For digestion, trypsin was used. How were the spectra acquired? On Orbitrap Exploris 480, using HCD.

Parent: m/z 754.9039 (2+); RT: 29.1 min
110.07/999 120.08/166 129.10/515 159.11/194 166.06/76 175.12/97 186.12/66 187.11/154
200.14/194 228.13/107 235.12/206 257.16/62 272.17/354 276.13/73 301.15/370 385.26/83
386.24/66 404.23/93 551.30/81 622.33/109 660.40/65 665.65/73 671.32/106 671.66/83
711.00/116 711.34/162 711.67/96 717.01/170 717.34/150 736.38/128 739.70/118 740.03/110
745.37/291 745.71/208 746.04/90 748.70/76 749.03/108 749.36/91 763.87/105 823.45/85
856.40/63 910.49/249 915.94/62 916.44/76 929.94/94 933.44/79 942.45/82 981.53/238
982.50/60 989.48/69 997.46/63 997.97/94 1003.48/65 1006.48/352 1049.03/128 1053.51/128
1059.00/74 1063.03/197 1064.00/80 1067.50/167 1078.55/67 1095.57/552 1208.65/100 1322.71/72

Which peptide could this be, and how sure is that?
- SVNINASYSDVVLK: high

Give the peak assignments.
129.10  y1-18
159.11  a2
187.11  b2
301.15  b3
660.40  y6
823.45  y7
910.49  y8
981.53  y9
1078.55  y10-17
1095.57  y10
1208.65  y11
1322.71  y12

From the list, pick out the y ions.
y6, y7, y8, y9, y10, y11 and y12.

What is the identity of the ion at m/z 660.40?
mz=660.40; ion=y6; description=the last 6 residues (SDVVLK), charge 1+

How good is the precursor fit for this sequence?
The m/z should be 754.9014 in theory, so the error is +3.3 ppm.

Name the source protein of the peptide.
Adhesin domain-containing protein (Celly_0051, F0RFE4, Cellulophaga lytica), residues 450 to 463.